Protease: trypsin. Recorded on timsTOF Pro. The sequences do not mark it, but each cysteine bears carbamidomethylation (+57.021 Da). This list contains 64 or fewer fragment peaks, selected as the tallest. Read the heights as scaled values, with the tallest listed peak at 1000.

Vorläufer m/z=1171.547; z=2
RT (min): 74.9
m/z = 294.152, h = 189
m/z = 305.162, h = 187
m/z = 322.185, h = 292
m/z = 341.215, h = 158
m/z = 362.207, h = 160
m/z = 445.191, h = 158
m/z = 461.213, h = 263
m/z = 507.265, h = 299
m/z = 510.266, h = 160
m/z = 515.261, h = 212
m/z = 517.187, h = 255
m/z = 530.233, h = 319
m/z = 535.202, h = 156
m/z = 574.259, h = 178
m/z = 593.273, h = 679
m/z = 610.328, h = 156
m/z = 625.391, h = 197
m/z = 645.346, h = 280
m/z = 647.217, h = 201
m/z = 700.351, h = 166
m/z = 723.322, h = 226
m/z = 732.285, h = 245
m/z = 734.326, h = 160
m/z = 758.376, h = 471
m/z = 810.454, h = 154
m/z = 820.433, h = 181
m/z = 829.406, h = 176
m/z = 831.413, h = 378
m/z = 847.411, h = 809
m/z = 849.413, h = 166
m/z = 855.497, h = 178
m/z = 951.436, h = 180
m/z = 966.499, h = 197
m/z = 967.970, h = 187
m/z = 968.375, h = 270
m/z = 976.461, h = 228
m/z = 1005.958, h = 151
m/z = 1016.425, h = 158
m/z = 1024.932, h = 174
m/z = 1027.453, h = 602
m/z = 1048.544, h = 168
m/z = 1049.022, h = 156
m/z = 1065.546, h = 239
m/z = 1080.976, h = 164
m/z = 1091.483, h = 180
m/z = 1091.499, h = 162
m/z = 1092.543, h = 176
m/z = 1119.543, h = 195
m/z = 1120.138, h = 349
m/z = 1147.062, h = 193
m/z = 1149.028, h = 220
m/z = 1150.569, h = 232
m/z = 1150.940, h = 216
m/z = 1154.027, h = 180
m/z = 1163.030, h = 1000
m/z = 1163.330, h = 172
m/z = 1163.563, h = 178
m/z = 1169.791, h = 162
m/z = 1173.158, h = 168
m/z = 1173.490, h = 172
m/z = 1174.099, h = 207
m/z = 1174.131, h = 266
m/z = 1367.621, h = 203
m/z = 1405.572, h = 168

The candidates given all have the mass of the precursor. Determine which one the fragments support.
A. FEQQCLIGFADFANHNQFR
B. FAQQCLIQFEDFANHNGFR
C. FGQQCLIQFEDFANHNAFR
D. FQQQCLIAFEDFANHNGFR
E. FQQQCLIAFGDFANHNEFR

The answer is C, FGQQCLIQFEDFANHNAFR.

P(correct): 0.99
Interpreted peaks:
305.162 a3
322.185 y2
461.213 b4
507.265 y4
515.261 internal-QCLI
734.326 b6
758.376 y6
829.406 y7
847.411 b7
976.461 y8
1091.499 y9
1163.030 parent-NH3²⁺
1367.621 y11